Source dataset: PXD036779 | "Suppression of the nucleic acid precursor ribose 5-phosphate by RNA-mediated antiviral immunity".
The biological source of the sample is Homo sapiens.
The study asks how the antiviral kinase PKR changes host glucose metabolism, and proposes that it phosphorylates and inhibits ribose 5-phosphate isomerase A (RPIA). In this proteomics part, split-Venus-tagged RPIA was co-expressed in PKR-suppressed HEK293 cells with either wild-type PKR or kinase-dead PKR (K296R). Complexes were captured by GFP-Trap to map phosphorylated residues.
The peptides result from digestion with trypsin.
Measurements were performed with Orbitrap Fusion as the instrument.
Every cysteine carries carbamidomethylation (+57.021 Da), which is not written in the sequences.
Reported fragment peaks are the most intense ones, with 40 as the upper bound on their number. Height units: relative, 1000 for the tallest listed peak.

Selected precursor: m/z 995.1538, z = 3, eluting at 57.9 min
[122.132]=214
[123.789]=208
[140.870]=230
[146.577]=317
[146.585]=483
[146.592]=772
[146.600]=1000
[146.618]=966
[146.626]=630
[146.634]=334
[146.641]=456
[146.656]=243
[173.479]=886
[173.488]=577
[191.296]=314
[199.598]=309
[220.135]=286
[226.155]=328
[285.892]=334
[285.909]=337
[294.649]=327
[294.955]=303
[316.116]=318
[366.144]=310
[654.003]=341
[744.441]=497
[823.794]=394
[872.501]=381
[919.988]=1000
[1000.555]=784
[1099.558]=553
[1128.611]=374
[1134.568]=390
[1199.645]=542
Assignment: ADEASELACPTPKEDGLAQQQTQLNLR
Estimated confidence: 90%
Mods: only the fixed ones
Molecular formula: C123H203N37O47S
Protein match: Fatty acid synthase (FASN, P49327)
Location: 2194-2220
Taxon: Homo sapiens
Neutral mass: 2982.440 Da
Fragment matches:
  316.116 b3+
  744.441 y6+
  872.501 y7+
  919.988 y16++
  1000.555 y8+
  1128.611 y9+
  1134.568 y20++
  1199.645 y10+